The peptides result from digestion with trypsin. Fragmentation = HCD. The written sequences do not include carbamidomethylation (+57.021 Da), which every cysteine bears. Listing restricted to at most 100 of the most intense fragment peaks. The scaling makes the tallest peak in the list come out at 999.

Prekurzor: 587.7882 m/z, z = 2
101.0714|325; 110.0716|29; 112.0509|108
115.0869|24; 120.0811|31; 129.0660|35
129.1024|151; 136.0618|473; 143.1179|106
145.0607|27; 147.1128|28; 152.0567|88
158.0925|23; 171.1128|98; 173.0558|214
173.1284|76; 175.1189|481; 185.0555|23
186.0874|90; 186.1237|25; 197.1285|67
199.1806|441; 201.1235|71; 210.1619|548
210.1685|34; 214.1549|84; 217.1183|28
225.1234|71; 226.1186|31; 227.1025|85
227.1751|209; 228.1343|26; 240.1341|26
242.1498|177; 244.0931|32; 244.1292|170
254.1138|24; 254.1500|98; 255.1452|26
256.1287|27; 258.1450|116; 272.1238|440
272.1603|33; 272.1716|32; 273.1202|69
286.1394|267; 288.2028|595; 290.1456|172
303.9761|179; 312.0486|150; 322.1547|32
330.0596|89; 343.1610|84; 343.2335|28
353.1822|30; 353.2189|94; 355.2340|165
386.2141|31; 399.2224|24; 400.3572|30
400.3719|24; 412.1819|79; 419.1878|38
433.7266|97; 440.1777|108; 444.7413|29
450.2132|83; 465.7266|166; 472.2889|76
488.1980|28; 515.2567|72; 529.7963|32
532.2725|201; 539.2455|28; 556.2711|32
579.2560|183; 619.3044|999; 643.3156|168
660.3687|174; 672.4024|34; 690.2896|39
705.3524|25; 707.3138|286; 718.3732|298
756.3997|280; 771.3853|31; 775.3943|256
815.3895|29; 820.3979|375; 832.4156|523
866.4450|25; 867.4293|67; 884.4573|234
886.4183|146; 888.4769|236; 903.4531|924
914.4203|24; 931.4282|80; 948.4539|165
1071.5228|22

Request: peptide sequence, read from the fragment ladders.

Precursor m/z = 587.7882, charge = 2+, neutral mass = 1173.562 Da.

y-ion series, C-terminus onward, starting at 19.018 (water plus a proton):
y1 175.1189: +156.1011 = R
y2 290.1456: +115.0267 = D
y3 419.1878: +129.0422 = E
y4 532.2725: +113.0847 = L/I
y5 619.3044: +87.0319 = S
y6 718.3732: +99.0688 = V
y7 832.4156: +114.0424 = N
y8 903.4531: +71.0375 = A
End of the y ladder to MH+: 271.12 = a mass that would fit D + R

b-ion ladder, read starting at the N-terminus, from a single proton (1.007):
b2 173.0558: +172.0485 = a mass that would fit D + G
b3 272.1238: +99.0680 = V
b4 343.1610: +71.0372 = A
b6 556.2711: +213.1101 = a mass that would fit G + R, or N + V

Combined: [172.0485 Da]VANVSLEDR. These steps give only the mass of each gap. Any L could be I.

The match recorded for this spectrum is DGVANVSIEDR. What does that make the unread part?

The gap of 172.0485 is DG, calculated 172.048.
The whole peptide comes to 1173.563 Da, against 1173.562 measured.

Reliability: confident, 99%
Fragment assignments: 145.0607 (a2), 158.0925 (y1-NH3), 173.0558 (b2), 175.1189 (y1), 228.1343 (int GVA), 244.1292 (a3), 254.1138 (b3-H2O), 272.1238 (b3), 273.1202 (y2-NH3), 290.1456 (y2), 343.1610 (b4), 419.1878 (y3), 440.1777 (b5-NH3), 532.2725 (y4), 539.2455 (b6-NH3), 556.2711 (b6), 619.3044 (y5), 718.3732 (y6), 815.3895 (y7-NH3), 832.4156 (y7), 886.4183 (y8-NH3), 903.4531 (y8)